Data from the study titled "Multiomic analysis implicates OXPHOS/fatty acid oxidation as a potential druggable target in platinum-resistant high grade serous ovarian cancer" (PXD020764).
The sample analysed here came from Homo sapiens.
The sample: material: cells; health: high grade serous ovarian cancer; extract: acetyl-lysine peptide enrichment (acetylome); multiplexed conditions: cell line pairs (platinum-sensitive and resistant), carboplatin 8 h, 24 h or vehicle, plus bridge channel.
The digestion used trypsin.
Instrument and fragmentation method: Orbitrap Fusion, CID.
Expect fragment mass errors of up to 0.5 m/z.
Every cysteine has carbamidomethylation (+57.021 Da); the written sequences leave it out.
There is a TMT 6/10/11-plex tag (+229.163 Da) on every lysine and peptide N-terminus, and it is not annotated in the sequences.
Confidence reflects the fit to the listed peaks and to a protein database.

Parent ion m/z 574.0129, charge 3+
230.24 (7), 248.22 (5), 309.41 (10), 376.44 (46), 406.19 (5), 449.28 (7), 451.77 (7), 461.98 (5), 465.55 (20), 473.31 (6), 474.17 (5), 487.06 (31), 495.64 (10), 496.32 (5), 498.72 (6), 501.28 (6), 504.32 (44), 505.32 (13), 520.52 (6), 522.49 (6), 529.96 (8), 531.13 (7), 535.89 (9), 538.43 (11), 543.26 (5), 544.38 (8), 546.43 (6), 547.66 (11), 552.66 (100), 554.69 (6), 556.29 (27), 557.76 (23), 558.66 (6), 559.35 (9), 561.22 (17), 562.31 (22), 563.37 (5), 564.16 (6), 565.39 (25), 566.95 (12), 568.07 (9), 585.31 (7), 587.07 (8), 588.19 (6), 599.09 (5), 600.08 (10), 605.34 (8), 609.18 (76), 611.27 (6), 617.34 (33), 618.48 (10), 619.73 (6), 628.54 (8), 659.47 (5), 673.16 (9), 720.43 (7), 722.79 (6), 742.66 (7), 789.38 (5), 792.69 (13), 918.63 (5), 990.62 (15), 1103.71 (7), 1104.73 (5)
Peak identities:
y_1 +K: 376.44
y_2 +Q: 504.32
y_3 +I: 617.34
y_3++: 309.41
b_4: 628.54
b_8: 990.62
b_8++: 495.64
b_9 +I: 1103.71
b_9++: 552.66
b_10++ +I: 609.18
b_11++ +Q: 673.16
b_8-H2O++: 487.06
b_10-H2O++: 600.08
y_2 iso1: 505.32
y_3 iso1: 618.48
b_9 iso1: 1104.73
Potential peptides:
1. PIGMGGTFIIQK - 80%
Neutral mass: 1719.017 Da